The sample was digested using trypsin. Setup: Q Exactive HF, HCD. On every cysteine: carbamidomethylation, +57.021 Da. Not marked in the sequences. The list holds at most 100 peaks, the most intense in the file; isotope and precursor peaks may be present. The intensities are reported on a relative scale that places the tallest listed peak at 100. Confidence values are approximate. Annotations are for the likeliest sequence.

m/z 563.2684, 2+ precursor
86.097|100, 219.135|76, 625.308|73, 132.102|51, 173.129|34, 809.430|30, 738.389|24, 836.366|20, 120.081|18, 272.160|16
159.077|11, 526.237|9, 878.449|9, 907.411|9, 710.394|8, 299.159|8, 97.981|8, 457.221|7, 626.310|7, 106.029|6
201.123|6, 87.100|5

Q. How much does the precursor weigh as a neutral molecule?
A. Neutral mass: 1124.522 Da; formula: (m/z − 1.00728) × 2.

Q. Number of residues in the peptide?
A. 10 residues long.

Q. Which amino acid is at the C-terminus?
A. Leucine or isoleucine [L/I].

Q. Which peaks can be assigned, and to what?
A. imm. L/I = 86.097 | imm. L/I isotope = 87.100 | y1 = 132.102 | internal-AS = 159.077 | y2-H2O = 201.123 | y2 = 219.135 | y3-H2O = 272.160 | b4 = 457.221 | b5-H3PO4 = 526.237 | b6-H3PO4 = 625.308 | b6-H3PO4 isotope = 626.310 | b7-H3PO4 = 738.389 | b8-H3PO4 = 809.430 | b7 = 836.366 | b8 = 907.411

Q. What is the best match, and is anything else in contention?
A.
1. NRADS[Phospho]VLASI (99%)

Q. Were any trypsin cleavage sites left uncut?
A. 1 altogether: after R2.

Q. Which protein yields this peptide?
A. Dolichyl-diphosphooligosaccharide--protein glycosyltransferase subunit 1 (ribo-1, Q9GZH4), residues 577 to 586.